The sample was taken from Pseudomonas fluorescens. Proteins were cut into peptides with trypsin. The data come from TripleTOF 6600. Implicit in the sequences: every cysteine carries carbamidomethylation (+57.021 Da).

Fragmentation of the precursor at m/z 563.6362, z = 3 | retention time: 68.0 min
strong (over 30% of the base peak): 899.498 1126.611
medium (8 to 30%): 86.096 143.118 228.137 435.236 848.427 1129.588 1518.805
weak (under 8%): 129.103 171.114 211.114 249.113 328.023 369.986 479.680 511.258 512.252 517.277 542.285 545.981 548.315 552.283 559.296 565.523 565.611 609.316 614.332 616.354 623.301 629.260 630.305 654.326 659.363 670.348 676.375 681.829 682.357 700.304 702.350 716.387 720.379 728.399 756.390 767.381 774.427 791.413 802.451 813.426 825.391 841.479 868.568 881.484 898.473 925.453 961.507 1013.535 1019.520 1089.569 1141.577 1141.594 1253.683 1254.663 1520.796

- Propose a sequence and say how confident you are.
  GLSDVKQLGDQLPYR - almost certain, 99%

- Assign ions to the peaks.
  1518.81 -> y13, 435.24 -> y3, 848.43 -> y7, 86.10 -> immonium L/I, 143.12 -> a2, 548.32 -> y4, 1089.57 -> y9, 676.38 -> y5, 881.48 -> b9-17, 171.11 -> b2, 1141.58 -> b11, 659.36 -> y5-17, 1013.54 -> b10, 728.40 -> b7, 841.48 -> b8, 791.41 -> y6, 961.51 -> y8, 1254.66 -> b12, 716.39 -> y12(2+)

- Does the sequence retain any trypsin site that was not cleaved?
  Missed cleavages: 1; C-terminal to K6.